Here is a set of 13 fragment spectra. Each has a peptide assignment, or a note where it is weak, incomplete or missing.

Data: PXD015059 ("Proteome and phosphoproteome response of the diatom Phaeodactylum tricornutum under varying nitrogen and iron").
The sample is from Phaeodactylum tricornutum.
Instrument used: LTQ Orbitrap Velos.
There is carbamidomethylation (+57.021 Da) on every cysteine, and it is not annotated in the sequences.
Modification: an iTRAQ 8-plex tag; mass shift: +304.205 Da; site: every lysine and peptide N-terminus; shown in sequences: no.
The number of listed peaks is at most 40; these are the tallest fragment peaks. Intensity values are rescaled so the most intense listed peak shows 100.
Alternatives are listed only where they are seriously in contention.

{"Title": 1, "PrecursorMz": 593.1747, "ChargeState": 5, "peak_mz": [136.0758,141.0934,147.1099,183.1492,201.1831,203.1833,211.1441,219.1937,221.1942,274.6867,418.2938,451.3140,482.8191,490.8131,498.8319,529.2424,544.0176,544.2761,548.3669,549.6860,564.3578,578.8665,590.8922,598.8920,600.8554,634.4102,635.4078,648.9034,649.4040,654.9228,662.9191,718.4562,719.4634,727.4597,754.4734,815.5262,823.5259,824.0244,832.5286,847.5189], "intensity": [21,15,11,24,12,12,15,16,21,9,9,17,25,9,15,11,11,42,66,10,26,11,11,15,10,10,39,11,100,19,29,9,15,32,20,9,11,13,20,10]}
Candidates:
1) LNKYGIP(ox)LLGATVKP(ox)K picked at isotope +1: near certain
Assigned peaks:
y1	451.3140
y2	564.3578
y3(2+)	498.8319
y4(2+)	548.3669
y5(2+)	598.8920
y6(2+)	634.4102
y7(2+)	662.9191
y8(2+)	719.4634
y10(2+)	832.5286
b1	418.2938
b3(2+)	482.8191
b6(2+)	649.4040
b10(2+)	847.5189
y10-18(2+)	823.5259
y10-17(2+)	824.0244
imm(Y)	136.0758

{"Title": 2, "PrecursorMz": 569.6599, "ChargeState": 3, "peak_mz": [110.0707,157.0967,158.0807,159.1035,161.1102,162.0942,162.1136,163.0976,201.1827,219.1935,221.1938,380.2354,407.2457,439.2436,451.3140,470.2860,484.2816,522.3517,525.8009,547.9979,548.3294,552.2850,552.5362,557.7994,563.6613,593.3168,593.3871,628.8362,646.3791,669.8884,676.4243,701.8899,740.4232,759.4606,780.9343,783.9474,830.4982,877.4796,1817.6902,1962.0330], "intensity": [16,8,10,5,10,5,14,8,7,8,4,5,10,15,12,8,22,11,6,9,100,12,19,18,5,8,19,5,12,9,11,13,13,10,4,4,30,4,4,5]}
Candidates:
1) NVQLAHM(ox)AAK: near certain
Assigned peaks:
y1	451.3140
y2	522.3517
y3	593.3871
y4	740.4232
y5	877.4796
y5(2+)	439.2436
b3	646.3791
b4	759.4606
b5	830.4982
b6(2+)	484.2816
b7(2+)	557.7994
b8(2+)	593.3168
b9(2+)	628.8362
y4-64	676.4243
y5-64(2+)	407.2457
p-64(3+)	548.3294
p-18(3+)	563.6613
imm(H)	110.0707

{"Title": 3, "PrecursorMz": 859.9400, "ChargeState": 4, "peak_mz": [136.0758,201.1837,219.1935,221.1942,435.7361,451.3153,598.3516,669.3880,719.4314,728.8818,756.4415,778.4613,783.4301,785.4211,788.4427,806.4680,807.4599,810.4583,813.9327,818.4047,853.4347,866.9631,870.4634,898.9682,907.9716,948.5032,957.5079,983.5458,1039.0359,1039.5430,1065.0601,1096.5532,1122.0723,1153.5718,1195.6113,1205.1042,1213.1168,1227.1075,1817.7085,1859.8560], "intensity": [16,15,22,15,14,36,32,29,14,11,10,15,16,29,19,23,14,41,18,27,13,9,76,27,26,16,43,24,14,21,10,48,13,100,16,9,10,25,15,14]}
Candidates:
1) M(ox)DDIKDNIGSTVYDNFISNAM(ox)K picked at isotope +1: near certain
Assigned peaks:
y1	451.3153
y2	598.3516
y3	669.3880
y4	783.4301
y5	870.4634
y5(2+)	435.7361
y6	983.5458
b7(2+)	728.8818
b8(2+)	785.4211
b9(2+)	813.9327
b11(2+)	907.9716
b12(2+)	957.5079
b13(2+)	1039.0359
b14(2+)	1096.5532
b15(2+)	1153.5718
b16(2+)	1227.1075
y4-64	719.4314
y5-64	806.4680
y5-17	853.4347
b11-18(2+)	898.9682
b12-18(2+)	948.5032
imm(Y)	136.0758
y5-64 isotope	807.4599
b13(2+) isotope	1039.5430

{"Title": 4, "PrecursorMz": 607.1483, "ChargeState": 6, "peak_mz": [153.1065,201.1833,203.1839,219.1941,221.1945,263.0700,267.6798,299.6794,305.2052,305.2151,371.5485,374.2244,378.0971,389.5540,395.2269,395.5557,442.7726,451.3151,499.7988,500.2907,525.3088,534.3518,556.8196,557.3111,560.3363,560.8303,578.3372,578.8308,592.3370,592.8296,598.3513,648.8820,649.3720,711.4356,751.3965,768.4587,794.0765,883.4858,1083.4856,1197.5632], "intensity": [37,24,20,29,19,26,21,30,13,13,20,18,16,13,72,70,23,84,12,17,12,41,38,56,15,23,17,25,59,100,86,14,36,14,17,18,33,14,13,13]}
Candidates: unidentified

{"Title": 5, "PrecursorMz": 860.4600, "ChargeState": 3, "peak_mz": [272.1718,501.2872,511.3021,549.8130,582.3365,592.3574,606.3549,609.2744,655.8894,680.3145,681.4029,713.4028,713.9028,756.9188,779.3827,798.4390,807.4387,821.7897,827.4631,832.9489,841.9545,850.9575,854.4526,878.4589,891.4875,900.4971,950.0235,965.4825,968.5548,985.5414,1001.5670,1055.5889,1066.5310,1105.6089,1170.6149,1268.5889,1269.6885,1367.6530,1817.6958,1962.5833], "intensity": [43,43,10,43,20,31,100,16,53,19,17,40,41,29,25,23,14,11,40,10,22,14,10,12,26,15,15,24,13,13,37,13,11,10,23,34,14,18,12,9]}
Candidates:
1) RPSIENPLVDSTSVVAGLS(ph)PR picked at isotope +1: near certain
Assigned peaks:
y2	272.1718
y5	609.2744
y6	680.3145
y7	779.3827
y9	965.4825
y10	1066.5310
y12	1268.5889
y13	1367.6530
b6	1001.5670
b6(2+)	501.2872
b7(2+)	549.8130
b8(2+)	606.3549
b9(2+)	655.8894
b10(2+)	713.4028
b11(2+)	756.9188
b12(2+)	807.4387
b13(2+)	850.9575
b14(2+)	900.4971
b15(2+)	950.0235
b16(2+)	985.5414
y5-98	511.3021
y6-98	582.3365
y7-98	681.4029
y10-98	968.5548
y11-98	1055.5889
y12-98	1170.6149
y13-98	1269.6885
b12-18(2+)	798.4390
b13-18(2+)	841.9545
b14-18(2+)	891.4875
p-98(3+)	827.4631
p-17(3+)	854.4526
b10(2+) isotope	713.9028

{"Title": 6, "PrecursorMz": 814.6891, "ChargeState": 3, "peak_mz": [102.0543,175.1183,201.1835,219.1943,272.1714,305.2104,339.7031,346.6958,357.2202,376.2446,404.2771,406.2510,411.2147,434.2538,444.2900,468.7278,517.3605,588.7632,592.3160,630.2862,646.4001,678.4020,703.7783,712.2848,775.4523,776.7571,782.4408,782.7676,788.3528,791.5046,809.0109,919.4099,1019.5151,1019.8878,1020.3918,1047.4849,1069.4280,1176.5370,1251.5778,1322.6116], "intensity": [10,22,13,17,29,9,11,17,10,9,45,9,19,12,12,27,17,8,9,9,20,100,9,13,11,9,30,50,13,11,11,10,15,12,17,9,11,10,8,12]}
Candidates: unidentified

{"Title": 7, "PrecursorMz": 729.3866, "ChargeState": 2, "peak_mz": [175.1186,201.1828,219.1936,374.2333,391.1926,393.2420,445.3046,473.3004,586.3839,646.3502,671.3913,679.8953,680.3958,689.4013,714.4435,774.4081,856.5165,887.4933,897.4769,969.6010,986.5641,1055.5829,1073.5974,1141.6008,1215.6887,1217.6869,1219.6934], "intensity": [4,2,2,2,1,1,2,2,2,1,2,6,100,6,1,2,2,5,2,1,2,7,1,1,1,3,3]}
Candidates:
1) S(ph)VLQAAISER: near certain
Assigned peaks:
y1	175.1186
y3	391.1926
y6	646.3502
y7	774.4081
y8	887.4933
y9	986.5641
b2-98	473.3004
b3-98	586.3839
b4-98	714.4435
b6-98	856.5165
b7-98	969.6010
p-98(2+)	680.3958

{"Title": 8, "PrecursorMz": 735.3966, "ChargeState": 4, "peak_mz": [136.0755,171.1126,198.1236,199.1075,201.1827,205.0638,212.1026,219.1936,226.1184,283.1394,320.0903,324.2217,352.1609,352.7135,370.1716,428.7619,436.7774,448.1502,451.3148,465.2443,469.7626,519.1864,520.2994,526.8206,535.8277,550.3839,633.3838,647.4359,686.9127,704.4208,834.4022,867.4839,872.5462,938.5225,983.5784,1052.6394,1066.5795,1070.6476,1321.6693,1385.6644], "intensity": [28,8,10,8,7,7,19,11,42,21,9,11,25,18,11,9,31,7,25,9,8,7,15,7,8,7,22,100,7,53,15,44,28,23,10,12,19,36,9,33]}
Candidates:
1) GGTIAYAQM(ox)GDPNASIPTPQPVK picked at isotope +1: very likely
Assigned peaks:
y1	451.3148
y2	550.3839
y3	647.4359
y3(2+)	324.2217
y5	872.5462
y5(2+)	436.7774
y7	1070.6476
y7(2+)	535.8277
b3	520.2994
b4	633.3838
b5	704.4208
b6	867.4839
b7	938.5225
b8	1066.5795
b11	1385.6644
y7-18	1052.6394
y7-18(2+)	526.8206
b11-64	1321.6693
internal PT-28	171.1126
internal PQ-28	198.1236
internal PT	199.1075
internal M(ox)G	205.0638
internal PN	212.1026
internal PQ	226.1184
internal PNA	283.1394
internal M(ox)GD	320.0903
internal PNAS	370.1716
internal QM(ox)GD	448.1502
imm(Y)	136.0755

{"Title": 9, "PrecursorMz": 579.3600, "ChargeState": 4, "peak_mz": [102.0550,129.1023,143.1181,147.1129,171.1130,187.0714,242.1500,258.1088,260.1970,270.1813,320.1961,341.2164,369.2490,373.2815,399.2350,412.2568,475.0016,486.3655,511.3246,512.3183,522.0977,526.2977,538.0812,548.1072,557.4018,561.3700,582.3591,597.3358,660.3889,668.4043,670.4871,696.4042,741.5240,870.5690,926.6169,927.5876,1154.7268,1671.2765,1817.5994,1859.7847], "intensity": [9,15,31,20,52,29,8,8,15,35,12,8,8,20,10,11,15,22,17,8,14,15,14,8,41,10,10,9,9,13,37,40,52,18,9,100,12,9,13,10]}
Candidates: none found

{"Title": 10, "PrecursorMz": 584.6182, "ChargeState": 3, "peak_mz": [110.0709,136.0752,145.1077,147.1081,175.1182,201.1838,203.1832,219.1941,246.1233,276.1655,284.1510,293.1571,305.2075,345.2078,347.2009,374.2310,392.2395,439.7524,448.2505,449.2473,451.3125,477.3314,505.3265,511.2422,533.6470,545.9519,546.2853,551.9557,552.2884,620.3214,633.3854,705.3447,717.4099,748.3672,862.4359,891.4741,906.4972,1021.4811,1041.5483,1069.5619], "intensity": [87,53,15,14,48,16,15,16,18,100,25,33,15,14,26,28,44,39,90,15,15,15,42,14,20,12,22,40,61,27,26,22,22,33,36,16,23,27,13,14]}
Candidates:
1) SLQGS(ph)FYHTATR: near certain
Assigned peaks:
y1	175.1182
y2	276.1655
y3	347.2009
y4	448.2505
y5(2+)	293.1571
y6	748.3672
b1	392.2395
b2	505.3265
b3	633.3854
y5-18(2+)	284.1510
y9-98	1021.4811
y9-98(2+)	511.2422
b6-98	906.4972
b7-98	1069.5619
a2	477.3314
p-98(3+)	551.9557
imm(H)	110.0709
imm(Y)	136.0752
cleaved tag	305.2075
y4 isotope	449.2473
p-98(3+) isotope	552.2884

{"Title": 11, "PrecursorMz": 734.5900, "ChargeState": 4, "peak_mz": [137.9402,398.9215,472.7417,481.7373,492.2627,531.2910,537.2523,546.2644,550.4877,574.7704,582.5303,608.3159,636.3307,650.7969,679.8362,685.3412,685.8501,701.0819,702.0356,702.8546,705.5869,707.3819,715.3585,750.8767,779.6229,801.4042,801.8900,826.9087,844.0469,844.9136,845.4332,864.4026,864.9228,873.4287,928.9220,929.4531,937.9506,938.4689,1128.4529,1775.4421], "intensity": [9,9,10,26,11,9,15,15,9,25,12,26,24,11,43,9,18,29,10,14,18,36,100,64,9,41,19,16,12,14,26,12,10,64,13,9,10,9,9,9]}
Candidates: unidentified

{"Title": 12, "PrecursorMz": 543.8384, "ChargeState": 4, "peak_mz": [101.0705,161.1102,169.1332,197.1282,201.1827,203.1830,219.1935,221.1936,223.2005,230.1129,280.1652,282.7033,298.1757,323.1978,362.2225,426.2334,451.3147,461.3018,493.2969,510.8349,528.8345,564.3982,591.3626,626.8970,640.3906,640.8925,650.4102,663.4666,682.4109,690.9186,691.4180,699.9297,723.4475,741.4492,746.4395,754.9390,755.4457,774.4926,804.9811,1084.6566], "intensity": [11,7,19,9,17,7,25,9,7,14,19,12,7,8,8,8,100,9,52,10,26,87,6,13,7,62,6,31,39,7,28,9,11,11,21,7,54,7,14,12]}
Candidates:
1) KTM(ox)VPVTQVLK: near certain
Assigned peaks:
y1	451.3147
y2	564.3982
y2(2+)	282.7033
y3	663.4666
b3(2+)	493.2969
b4	1084.6566
b5(2+)	591.3626
b6(2+)	640.8925
b7(2+)	691.4180
b8(2+)	755.4457
b9(2+)	804.9811
y4-17	774.4926
b7-18(2+)	682.4109
b8-18(2+)	746.4395
internal VP-28	169.1332
internal VP	197.1282
internal TQ	230.1129
internal PVT-18	280.1652
internal PVT	298.1757
internal PVTQ	426.2334
imm(Q)	101.0705

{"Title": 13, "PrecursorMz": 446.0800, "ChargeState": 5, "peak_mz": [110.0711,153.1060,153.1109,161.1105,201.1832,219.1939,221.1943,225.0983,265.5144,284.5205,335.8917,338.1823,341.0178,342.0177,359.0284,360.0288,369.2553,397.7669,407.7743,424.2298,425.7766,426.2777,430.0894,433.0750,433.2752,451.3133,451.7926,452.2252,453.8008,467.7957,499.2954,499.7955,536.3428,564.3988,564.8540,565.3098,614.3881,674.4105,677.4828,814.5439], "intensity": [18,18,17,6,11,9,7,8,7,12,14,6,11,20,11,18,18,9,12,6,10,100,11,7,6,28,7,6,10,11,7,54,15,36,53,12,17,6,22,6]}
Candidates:
1) KGGM(ox)VGGISHLLK picked at isotope +1: near certain
Assigned peaks:
y1	451.3133
y2	564.3988
y3	677.4828
y4	814.5439
y4(2+)	407.7743
y7(2+)	536.3428
y8(2+)	564.8540
y9(2+)	614.3881
b1(2+)	369.2553
b2(2+)	397.7669
b3(2+)	426.2777
b4(2+)	499.7955
p-64(5+)	433.0750
internal SH	225.0983
internal ISH	338.1823
imm(H)	110.0711
p-64(5+) isotope	433.2752